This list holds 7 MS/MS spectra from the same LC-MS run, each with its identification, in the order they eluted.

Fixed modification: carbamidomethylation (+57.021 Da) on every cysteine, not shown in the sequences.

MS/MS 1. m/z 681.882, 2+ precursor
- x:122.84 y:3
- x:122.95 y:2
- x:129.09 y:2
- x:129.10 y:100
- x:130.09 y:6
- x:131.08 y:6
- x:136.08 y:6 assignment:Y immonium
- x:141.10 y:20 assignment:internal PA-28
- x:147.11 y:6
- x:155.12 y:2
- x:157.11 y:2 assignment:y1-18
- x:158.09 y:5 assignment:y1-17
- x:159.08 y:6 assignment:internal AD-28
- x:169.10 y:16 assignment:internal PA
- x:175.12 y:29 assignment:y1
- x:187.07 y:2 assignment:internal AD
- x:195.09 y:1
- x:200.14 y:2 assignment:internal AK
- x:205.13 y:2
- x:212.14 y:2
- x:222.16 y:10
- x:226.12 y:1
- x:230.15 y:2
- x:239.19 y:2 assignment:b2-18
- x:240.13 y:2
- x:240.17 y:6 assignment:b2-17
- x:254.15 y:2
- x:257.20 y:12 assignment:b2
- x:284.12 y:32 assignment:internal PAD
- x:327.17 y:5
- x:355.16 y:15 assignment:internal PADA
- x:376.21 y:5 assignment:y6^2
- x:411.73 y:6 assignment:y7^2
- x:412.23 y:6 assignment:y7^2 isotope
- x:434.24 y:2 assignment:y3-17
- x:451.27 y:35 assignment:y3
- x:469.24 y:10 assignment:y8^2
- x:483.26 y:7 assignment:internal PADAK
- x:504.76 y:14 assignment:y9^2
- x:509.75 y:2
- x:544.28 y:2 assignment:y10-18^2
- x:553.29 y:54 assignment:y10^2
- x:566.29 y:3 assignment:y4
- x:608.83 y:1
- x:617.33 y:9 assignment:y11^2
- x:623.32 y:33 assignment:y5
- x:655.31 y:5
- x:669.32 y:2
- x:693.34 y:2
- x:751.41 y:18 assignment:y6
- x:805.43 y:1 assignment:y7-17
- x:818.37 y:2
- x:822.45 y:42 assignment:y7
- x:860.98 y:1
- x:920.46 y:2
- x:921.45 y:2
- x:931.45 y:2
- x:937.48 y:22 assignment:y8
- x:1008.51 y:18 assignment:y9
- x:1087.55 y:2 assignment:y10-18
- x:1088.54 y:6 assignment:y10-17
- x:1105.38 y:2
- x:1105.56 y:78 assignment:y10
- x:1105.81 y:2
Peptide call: KKPADAKGDYIR picked at isotope +1
Confidence: firm
Other candidates: none found
Cleavages seen: 10 of 11
Precursor neutral mass: 1361.749 Da (M+1 peak)

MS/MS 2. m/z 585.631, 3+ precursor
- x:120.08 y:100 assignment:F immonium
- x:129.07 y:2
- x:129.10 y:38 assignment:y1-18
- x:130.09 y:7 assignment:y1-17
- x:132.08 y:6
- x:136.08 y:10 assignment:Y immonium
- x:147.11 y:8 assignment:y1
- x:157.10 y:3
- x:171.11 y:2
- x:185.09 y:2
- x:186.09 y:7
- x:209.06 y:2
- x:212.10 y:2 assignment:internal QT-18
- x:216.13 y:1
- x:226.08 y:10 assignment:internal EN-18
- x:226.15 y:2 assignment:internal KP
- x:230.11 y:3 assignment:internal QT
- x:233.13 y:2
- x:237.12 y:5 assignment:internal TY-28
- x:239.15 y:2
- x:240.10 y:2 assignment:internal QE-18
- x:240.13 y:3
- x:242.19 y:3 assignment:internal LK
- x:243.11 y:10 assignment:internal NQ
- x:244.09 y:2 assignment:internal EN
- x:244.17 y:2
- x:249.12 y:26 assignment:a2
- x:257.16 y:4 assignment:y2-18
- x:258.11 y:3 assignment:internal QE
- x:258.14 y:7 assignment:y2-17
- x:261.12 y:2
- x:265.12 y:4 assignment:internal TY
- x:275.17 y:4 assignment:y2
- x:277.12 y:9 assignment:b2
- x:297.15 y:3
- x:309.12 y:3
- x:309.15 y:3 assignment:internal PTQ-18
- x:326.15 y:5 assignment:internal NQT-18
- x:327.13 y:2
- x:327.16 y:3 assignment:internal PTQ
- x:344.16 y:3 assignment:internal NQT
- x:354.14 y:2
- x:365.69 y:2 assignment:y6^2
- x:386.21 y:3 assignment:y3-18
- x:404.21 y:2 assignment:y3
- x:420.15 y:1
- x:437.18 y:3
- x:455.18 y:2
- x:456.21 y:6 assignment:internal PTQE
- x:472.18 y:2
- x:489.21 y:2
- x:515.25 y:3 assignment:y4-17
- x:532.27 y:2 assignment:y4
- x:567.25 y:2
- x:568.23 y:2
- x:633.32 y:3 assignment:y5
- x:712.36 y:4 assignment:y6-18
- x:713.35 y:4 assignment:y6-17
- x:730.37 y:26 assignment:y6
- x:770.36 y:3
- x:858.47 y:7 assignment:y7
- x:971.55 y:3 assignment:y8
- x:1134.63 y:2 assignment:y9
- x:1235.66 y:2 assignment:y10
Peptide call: FENQTYLKPTQEQK picked at isotope +1
Confidence: firm
Other candidates: none found
Cleavages seen: 11 of 13
Precursor neutral mass: 1753.871 Da (M+1 peak)

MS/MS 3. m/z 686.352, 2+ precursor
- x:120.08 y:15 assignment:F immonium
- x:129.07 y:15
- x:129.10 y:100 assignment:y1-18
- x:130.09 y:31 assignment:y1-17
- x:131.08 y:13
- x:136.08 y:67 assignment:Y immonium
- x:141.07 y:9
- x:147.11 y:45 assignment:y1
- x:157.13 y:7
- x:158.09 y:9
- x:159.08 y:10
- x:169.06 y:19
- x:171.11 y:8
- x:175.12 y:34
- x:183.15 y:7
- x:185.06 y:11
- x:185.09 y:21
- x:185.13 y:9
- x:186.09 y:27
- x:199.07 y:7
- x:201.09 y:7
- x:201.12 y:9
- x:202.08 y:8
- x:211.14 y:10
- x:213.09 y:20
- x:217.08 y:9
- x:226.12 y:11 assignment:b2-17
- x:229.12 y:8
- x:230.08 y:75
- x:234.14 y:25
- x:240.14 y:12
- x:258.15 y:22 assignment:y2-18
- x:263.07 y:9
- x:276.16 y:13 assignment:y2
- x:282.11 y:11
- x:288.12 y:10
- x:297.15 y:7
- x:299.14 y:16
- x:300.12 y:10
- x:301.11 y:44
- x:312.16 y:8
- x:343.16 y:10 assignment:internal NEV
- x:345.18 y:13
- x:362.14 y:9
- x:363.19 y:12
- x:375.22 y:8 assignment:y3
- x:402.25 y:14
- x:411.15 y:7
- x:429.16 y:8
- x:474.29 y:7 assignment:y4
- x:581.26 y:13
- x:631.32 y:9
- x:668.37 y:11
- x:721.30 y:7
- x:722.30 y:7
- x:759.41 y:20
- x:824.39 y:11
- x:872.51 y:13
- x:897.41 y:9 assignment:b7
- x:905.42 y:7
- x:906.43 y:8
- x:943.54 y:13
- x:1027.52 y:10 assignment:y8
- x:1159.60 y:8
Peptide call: KNTYFNEVVEK picked at isotope +1
Confidence: firm
Other candidates: none found
Cleavages seen: 5 of 10
Precursor neutral mass: 1370.689 Da (M+1 peak)

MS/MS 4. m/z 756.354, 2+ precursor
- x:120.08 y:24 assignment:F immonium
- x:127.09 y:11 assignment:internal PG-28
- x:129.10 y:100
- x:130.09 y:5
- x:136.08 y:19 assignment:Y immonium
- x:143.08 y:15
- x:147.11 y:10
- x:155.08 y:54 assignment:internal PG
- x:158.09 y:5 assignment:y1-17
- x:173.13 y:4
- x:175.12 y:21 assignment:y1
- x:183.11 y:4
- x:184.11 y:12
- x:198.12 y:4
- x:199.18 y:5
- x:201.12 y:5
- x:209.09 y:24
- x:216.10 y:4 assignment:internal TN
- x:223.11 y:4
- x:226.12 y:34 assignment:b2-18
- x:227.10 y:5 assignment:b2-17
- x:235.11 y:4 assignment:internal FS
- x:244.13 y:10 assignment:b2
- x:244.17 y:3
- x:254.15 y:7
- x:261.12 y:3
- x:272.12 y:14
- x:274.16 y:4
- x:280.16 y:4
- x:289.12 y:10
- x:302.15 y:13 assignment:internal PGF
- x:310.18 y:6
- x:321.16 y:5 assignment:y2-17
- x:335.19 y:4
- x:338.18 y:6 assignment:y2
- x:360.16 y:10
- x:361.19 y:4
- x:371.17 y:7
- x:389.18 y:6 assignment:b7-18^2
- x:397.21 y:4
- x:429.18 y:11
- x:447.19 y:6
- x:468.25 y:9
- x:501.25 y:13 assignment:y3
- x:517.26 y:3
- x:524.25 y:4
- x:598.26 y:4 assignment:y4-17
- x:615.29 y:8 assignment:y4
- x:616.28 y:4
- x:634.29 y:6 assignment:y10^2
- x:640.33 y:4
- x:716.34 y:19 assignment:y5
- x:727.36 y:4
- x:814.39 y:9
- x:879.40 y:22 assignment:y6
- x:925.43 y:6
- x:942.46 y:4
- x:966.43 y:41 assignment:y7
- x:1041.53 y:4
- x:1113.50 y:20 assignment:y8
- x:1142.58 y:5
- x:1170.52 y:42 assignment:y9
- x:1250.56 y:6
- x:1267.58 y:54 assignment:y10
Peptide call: DKPGFSYTNYYR picked at isotope +1
Confidence: firm
Other candidates: none found
Cleavages seen: 10 of 11
Precursor neutral mass: 1510.693 Da (M+1 peak)

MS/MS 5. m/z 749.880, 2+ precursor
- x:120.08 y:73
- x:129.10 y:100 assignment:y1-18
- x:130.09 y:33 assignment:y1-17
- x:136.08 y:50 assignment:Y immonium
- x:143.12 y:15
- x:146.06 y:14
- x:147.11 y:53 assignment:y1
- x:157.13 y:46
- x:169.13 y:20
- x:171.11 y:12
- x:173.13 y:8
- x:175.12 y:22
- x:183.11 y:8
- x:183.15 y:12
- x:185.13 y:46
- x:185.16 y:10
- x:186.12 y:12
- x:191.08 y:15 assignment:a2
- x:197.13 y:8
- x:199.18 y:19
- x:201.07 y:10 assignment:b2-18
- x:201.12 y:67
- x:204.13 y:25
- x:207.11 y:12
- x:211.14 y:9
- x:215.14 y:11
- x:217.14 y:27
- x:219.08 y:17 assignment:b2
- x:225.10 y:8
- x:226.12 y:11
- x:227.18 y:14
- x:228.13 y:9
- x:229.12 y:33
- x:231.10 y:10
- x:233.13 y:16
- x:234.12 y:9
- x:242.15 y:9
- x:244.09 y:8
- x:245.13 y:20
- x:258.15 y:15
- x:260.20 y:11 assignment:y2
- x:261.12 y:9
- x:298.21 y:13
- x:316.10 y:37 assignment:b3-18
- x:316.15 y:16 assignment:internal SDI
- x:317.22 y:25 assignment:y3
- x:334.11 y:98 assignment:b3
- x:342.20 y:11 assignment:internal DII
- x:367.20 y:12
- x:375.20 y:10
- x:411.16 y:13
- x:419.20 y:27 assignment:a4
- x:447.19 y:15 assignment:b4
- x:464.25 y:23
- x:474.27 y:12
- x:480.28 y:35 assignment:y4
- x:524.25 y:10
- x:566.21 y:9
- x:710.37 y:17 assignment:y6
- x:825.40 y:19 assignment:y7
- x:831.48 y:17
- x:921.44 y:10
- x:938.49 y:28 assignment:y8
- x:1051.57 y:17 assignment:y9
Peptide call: MSDIIIDTEYGIK picked at isotope +1
Confidence: firm
Other candidates: none found
Cleavages seen: 10 of 12
Precursor neutral mass: 1497.745 Da (M+1 peak)

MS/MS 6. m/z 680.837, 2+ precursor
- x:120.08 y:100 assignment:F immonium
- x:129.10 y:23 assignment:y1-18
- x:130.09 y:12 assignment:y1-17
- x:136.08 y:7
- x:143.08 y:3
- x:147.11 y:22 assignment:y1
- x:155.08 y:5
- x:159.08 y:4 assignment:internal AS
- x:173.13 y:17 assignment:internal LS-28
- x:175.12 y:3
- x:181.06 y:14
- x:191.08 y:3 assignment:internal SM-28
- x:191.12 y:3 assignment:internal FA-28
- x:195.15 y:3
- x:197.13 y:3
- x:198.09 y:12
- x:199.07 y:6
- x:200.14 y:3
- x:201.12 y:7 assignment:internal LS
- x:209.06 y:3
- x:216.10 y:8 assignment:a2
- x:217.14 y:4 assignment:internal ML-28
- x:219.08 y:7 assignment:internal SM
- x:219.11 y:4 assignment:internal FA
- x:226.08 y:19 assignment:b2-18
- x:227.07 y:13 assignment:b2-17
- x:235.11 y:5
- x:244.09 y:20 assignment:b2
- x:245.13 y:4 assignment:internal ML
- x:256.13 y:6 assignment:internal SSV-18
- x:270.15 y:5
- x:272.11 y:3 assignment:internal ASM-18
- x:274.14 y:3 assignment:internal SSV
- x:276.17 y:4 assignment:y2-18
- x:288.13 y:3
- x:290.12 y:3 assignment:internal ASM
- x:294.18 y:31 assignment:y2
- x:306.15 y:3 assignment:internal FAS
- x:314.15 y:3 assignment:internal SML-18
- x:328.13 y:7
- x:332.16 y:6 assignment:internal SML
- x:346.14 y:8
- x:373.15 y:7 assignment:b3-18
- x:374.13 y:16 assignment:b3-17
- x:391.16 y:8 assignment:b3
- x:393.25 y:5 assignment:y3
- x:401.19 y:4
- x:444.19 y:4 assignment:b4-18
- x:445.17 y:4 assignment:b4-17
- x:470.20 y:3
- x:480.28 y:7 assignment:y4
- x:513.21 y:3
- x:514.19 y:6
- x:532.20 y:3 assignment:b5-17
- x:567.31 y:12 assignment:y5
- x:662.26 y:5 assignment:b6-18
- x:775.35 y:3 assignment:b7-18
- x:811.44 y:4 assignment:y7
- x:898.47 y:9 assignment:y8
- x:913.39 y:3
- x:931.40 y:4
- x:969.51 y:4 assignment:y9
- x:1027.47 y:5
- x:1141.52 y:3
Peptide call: QDFASMLSSVFK picked at isotope +1
Confidence: firm
Other candidates: none found
Cleavages seen: 9 of 11
Precursor neutral mass: 1359.659 Da (M+1 peak)

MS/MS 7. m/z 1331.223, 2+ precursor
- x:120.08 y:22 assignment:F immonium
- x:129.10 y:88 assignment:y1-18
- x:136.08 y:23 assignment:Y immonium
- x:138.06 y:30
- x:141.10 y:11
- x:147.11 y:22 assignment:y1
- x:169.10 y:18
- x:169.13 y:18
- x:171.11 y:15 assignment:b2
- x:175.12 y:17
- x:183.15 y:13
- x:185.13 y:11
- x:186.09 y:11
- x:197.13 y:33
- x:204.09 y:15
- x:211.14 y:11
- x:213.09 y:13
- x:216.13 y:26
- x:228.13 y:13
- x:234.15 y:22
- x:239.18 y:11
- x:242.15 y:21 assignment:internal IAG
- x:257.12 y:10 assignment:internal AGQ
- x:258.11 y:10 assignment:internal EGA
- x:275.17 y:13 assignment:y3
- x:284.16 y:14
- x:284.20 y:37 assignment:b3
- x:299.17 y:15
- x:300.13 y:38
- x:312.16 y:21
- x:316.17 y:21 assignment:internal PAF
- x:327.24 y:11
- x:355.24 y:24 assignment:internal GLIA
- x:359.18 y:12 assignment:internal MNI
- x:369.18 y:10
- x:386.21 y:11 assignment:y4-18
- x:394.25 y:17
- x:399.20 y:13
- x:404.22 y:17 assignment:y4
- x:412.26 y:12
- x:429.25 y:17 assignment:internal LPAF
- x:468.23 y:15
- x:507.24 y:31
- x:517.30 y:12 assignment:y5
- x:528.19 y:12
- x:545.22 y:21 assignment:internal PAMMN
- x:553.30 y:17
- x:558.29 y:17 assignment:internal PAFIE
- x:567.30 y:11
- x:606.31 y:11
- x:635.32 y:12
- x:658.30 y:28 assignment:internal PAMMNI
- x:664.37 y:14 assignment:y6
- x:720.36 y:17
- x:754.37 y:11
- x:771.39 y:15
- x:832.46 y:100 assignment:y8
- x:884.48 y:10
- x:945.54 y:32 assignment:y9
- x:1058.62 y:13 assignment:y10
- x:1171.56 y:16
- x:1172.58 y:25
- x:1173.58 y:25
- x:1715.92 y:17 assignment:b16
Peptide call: IGLIAGQEYPAMMNIILPAFIEGAK picked at isotope +1
Confidence: good
Other candidates: none found
Cleavages seen: 10 of 24
Precursor neutral mass: 2660.431 Da (M+1 peak)

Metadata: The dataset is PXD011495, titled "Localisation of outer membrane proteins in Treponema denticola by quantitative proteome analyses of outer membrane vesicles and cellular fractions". In terms of species, the sample is from Treponema denticola ATCC 35405. Label-free proteomics of Treponema denticola outer membrane vesicles and cellular fractions to localise outer membrane proteins and lipoproteins. Whole cell samples are compared with other fractions across replicates. Experimental condition: strain: ATCC 35405. Protein digestion was performed with trypsin. Setup: Q Exactive, HCD.